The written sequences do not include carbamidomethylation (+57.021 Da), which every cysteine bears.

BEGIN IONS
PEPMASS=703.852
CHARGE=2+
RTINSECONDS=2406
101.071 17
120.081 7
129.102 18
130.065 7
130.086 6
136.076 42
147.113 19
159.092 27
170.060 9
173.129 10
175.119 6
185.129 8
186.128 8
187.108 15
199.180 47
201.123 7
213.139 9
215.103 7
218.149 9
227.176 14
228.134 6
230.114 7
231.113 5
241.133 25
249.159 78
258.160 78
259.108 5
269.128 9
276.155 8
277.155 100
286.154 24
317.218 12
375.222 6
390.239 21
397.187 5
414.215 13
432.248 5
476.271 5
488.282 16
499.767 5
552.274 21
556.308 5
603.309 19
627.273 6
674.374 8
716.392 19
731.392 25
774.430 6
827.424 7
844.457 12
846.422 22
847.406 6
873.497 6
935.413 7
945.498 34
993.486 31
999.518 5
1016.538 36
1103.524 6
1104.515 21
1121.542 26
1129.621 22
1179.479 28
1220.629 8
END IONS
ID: WVQFDGPTTVEK
Est. probability: 99%
PTMs: none | Formula: C65H95N15O20 | Monoisotopic mass: 1405.6878 Da | Matched intensity: 36% | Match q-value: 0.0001 | Source protein: Indole-3-acetaldehyde oxidase (PSYICH_LOCUS2280, A0A9P0CKE7) | Location: 1223-1234 | Precursor neutral mass: 1405.689 Da | Order taken from the database: P7-T8
Annotation:
101.071 Q immonium
120.081 F immonium
129.102 y1-H2O
130.086 y1-NH3
147.113 y1
159.092 W immonium
258.160 a2
276.155 y2
286.154 b2
375.222 y3
397.187 b3-NH3
414.215 b3
476.271 y4
552.274 y10-H2O 2+
674.374 y6
731.392 y7
846.422 y8
993.486 y9
1103.524 y10-H2O
1104.515 y10-NH3
1121.542 y10
1220.629 y11
Likely interfering peptide: LYIATQIDGNVAK, 2+, precursor 703.39. Ions: y2 218.149, b2 277.155, y3 317.218, b3 390.239, y5 488.282, y6 603.309, y7 716.392, y9 945.498, y10 1016.538, y11 1129.621

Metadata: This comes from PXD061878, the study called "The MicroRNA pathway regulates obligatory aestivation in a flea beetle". Taxon: Psylliodes chrysocephalus. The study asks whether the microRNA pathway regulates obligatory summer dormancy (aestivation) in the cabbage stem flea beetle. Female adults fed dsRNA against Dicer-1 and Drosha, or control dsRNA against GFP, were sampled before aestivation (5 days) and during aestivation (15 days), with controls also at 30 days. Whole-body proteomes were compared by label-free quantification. Conditions of this sample: material: whole body, adult females (pool of 4). The proteins had been digested by trypsin. Acquisition: HCD on Q Exactive.